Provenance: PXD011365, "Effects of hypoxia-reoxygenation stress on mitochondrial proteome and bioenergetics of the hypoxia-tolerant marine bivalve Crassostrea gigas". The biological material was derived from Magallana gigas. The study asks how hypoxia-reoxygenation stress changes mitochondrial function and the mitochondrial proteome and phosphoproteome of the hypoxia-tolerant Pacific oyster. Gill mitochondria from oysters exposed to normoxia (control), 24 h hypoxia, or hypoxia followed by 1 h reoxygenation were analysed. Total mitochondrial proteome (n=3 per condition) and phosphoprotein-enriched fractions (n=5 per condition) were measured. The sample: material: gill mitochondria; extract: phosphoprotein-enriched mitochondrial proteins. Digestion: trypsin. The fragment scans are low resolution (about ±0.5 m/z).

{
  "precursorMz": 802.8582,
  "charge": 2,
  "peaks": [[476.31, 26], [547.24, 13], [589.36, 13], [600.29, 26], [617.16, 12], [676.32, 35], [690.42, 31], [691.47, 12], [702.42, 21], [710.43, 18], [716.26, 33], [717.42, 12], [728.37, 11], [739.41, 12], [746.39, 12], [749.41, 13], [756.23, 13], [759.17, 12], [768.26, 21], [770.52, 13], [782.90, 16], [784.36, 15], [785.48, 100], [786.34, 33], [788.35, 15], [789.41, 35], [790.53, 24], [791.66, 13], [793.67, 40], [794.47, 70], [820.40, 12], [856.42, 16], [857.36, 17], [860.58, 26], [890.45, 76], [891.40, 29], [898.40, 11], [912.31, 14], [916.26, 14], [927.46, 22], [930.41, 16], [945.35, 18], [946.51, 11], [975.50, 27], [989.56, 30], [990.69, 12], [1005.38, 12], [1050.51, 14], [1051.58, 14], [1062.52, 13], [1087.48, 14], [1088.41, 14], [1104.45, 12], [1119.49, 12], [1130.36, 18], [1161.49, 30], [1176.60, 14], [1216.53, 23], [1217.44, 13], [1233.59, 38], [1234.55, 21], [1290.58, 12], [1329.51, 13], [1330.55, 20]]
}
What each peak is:
  600.29 y(4)
  728.37 y(5)
  785.48 y(6)
  856.42 y(7)
  927.46 y(8)
  1087.48 y(9)
  1216.53 y(10)
  1329.51 y(11)
  749.41 b(6)
  820.40 b(7)
  1005.38 b(9)
  793.67 precursor-18^2
  786.34 y(6) iso1
  1217.44 y(10) iso1
ID: FQIEC[Carbamidomethyl]AAGQFYDR
Certainty: 0.99
Chemical formula: C71H101N19O22S; Intensity explained: 25%; Backbone bonds with an ion: 8 of 12; Observed mass: 1603.702 Da